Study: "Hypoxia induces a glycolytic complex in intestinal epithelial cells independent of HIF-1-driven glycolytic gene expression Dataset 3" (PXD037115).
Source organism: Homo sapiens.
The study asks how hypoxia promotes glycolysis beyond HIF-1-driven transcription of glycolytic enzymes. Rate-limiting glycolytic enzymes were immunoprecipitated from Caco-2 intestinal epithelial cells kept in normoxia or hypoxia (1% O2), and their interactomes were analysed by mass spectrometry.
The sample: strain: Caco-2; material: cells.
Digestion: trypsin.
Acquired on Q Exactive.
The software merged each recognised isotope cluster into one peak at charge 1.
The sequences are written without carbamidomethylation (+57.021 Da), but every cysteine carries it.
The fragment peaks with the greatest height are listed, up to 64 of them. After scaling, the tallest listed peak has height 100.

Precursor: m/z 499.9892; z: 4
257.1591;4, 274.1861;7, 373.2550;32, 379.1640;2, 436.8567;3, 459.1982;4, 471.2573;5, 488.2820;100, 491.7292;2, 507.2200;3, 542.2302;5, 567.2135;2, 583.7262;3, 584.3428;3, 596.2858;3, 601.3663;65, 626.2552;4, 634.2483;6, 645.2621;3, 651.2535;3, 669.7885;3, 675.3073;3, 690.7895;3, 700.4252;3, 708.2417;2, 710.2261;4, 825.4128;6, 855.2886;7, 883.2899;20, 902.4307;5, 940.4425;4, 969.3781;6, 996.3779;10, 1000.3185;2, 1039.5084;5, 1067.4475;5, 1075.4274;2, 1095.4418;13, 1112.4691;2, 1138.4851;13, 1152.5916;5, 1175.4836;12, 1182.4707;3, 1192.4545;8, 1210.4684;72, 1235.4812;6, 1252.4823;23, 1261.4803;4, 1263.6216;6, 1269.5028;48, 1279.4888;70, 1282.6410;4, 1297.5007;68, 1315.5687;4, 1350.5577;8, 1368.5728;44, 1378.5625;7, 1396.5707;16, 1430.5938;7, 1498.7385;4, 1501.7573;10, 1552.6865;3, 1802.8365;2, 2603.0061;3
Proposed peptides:
- GHYTEGAELVDSVLDVVR + a calcium ion in place of two protons (+37.947 Da) (site open) - probable, 90%
Neutral mass: 1995.928 Da
Peaks accounted for: 274.1861 y2; 373.2550 y3; 488.2820 y4; 601.3663 y5; 940.4425 y8; 1039.5084 y9; 1152.5916 y10; 1802.8365 y16; 459.1982 b4; 645.2621 b6; 1210.4684 b11; 1297.5007 b12; 1396.5707 b13; 257.1591 y2-17; 471.2573 y4-17; 584.3428 y5-17; 1263.6216 y11-18; 1192.4545 b11-18; 1279.4888 b12-18; 1378.5625 b13-18; 1182.4707 a11; 1269.5028 a12; 1368.5728 a13